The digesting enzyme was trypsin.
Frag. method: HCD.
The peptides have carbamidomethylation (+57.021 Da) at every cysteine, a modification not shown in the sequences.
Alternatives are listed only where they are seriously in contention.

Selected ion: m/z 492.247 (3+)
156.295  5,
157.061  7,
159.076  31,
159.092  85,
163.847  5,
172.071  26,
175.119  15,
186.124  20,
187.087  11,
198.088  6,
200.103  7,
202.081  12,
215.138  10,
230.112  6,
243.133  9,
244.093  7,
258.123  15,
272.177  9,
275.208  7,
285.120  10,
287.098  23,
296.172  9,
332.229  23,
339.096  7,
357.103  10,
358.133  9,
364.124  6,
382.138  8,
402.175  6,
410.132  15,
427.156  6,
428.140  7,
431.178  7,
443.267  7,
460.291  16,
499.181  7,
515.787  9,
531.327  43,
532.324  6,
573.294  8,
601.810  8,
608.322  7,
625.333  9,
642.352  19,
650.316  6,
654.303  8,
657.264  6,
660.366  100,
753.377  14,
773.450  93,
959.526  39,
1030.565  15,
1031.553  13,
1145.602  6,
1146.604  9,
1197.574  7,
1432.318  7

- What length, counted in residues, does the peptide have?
  Its length is 14 residues.

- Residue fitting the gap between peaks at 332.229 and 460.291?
  The difference is 128.062, which corresponds to glutamine (Q), residue mass 128.059.

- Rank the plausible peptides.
  ASNGDAWIEAQGKK
Conf.: 0.99

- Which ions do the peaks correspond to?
  m/z 275.208: y(2)+
m/z 332.229: y(3)+
m/z 460.291: y(4)+
m/z 531.327: y(5)+
m/z 660.366: y(6)+
m/z 773.450: y(7)+
m/z 959.526: y(8)+
m/z 1030.565: y(9)+
m/z 515.787: y(9)++
m/z 1145.602: y(10)+
m/z 573.294: y(10)++
m/z 601.810: y(11)++
m/z 159.076: b(2)+
m/z 443.267: y(4)-NH3+
m/z 642.352: y(6)-H2O+
m/z 650.316: y(12)-NH3++
m/z 427.156: b(5)-H2O+
m/z 428.140: b(5)-NH3+
m/z 499.181: b(6)-NH3+
m/z 172.071: internal NG
m/z 186.124: internal GK
m/z 200.103: internal AQ
m/z 202.081: internal SN
m/z 215.138: internal IE-CO
m/z 243.133: internal IE
m/z 244.093: internal GDA
m/z 258.123: internal AW
m/z 287.098: internal NGD
m/z 358.133: internal NGDA
m/z 159.092: W immonium